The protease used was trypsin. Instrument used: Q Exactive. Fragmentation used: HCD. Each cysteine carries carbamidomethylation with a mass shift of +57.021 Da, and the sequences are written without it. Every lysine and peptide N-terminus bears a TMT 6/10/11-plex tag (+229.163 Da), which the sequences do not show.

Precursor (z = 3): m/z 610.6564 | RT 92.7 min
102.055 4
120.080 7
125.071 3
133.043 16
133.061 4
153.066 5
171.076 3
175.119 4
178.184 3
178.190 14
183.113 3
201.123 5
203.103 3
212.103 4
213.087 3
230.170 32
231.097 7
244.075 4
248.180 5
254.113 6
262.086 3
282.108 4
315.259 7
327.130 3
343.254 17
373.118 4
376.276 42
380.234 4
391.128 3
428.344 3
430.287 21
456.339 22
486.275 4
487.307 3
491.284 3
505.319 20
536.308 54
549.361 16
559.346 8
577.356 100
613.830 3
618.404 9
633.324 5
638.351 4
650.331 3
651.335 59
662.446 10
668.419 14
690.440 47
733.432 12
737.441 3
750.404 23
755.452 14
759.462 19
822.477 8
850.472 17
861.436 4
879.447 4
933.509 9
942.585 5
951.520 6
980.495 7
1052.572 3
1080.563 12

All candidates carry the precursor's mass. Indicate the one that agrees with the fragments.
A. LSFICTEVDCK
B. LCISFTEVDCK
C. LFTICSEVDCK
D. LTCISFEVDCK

Candidate A, LSFICTEVDCK.

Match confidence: 0.99
Annotation: 102.06 immonium E; 120.08 immonium F; 133.04 immonium C(cam); 203.10 int. TE-CO; 213.09 int. TE-H2O; 230.17 tag ion; 231.10 int. TE; 244.08 int. CT-H2O; 262.09 int. CT; 315.26 a(1); 343.25 b(1); 373.12 int. CTE-H2O; 376.28 y(1); 391.13 int. CTE; 430.29 b(2); 536.31 y(2); 549.36 a(3); 559.35 b(3)-H2O; 577.36 b(3); 633.32 y(3)-H2O; 651.34 y(3); 662.45 a(4); 690.44 b(4); 750.40 y(4); 822.48 a(5); 850.47 b(5); 861.44 y(5)-H2O; 879.45 y(5); 933.51 b(6)-H2O; 951.52 b(6); 980.50 y(6); 1052.57 a(7); 1080.56 b(7)